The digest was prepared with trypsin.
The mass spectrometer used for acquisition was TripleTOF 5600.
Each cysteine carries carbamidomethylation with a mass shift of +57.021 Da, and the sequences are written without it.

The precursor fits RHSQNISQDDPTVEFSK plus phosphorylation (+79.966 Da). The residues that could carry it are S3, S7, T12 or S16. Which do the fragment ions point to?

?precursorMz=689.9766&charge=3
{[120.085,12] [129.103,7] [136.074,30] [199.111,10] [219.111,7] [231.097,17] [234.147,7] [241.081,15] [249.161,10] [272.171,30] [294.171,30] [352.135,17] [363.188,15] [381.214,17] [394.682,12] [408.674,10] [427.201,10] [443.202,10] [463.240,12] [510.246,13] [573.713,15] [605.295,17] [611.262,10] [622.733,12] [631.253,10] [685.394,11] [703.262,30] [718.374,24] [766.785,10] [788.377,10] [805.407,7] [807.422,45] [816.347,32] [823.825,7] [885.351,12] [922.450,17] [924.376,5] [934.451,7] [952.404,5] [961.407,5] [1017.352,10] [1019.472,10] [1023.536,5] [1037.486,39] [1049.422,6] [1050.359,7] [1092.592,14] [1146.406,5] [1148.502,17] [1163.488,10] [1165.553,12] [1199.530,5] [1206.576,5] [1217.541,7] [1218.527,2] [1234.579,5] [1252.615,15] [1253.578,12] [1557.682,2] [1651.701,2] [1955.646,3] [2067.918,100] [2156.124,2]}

There is a fit between b5^2 at 352.135, b5 at 703.262 and b6 at 816.347 and S3, and none between b5^2 at 352.135, b5 at 703.262 and b6 at 816.347 and S7. The ion evidence from y7 at 807.422, b6 at 816.347 and y9 at 1037.486 matches a modified S3 and not a modification on T12. Putting the modification on S3 matches y7 at 807.422, b6 at 816.347 and y9 at 1037.486; putting it on S16 does not. The peptide is RHS[Phospho]QNISQDDPTVEFSK; the site is S3.

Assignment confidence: 0.99
Identified fragments: y1-H2O = 129.103; y2 = 234.147; b2 = 294.171; b5^2 = 352.135; b3-H3PO4 = 363.188; y3 = 381.214; b6^2 = 408.674; y4 = 510.246; b5-H3PO4 = 605.295; b10-NH3^2 = 622.733; b10^2 = 631.253; b5 = 703.262; b6-H3PO4 = 718.374; b7-H3PO4 = 805.407; y7 = 807.422; b6 = 816.347; y8 = 922.450; b16-H2O^2 = 952.404; b16^2 = 961.407; y9-H2O = 1019.472; y9 = 1037.486; y10-NH3 = 1148.502; y10 = 1165.553; y11-H2O = 1234.579; p = 2067.918